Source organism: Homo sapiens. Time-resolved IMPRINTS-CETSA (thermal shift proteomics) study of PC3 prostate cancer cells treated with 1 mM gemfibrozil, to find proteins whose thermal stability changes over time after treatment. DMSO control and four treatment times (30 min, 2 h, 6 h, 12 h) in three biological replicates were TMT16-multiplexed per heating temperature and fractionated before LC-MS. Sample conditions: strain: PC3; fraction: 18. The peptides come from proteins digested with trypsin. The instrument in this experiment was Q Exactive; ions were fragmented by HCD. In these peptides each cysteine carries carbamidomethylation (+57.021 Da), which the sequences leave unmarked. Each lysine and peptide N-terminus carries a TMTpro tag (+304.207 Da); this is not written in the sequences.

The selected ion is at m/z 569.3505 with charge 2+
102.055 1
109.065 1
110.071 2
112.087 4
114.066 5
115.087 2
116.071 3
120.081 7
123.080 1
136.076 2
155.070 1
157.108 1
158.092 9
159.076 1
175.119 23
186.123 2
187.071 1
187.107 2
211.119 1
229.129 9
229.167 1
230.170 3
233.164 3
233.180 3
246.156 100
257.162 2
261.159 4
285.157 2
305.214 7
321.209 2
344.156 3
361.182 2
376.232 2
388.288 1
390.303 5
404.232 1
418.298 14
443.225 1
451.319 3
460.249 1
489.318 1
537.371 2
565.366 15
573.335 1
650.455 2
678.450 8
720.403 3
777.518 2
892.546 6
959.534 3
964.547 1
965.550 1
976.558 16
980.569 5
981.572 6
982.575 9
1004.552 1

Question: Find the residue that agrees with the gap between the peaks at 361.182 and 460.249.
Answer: Measured gap 99.067 versus residue mass 99.068: a match to valine (V).

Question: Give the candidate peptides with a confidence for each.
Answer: LFIVDAR
Probability correct: 99%
Alternative assignments: none found

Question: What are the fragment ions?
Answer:
175.12	y1
246.16	y2
361.18	y3
460.25	y4
573.34	y5
720.40	y6
418.30	b1
565.37	b2
678.45	b3
777.52	b4
892.55	b5
157.11	y1-18
158.09	y1-17
229.13	y2-17
344.16	y3-17
443.23	y4-17
390.30	a1
537.37	a2
650.46	a3
159.08	internal DA-28
187.07	internal DA
233.16	internal FI-28
261.16	internal FI
112.09	immonium R-17
120.08	immonium F
305.21	intact tag